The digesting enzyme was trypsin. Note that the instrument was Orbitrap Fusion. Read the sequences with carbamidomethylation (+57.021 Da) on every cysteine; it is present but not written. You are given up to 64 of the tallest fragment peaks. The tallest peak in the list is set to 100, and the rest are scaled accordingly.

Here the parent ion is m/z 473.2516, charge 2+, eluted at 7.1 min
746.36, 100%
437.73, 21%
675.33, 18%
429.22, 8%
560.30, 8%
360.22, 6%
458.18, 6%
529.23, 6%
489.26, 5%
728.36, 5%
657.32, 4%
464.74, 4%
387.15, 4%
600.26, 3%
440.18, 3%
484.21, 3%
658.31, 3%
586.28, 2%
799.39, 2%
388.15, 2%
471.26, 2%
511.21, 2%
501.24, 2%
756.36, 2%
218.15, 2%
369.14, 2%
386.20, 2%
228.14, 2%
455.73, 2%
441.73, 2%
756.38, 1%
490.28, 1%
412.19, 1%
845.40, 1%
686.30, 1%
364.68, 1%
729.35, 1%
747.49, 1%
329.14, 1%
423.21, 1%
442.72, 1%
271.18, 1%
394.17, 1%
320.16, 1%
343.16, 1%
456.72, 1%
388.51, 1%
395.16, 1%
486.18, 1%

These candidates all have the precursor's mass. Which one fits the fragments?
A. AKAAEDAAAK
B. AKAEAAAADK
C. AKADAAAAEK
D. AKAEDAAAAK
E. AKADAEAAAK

E - AKADAEAAAK.

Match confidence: 0.99
Peaks accounted for: [(218.15, "y2"), (271.18, "b3"), (320.16, "b7-H2O++"), (343.16, "internal-AEAA"), (360.22, "y4"), (364.68, "b8++"), (386.20, "b4"), (387.15, "internal-ADAE"), (429.22, "y9-NH3++"), (437.73, "y9++"), (464.74, "precursor-NH3++"), (471.26, "y5-H2O"), (489.26, "y5"), (560.30, "y6"), (586.28, "b6"), (657.32, "b7"), (658.31, "y7-NH3"), (675.33, "y7"), (728.36, "b8"), (729.35, "y8-NH3"), (746.36, "y8"), (799.39, "b9")]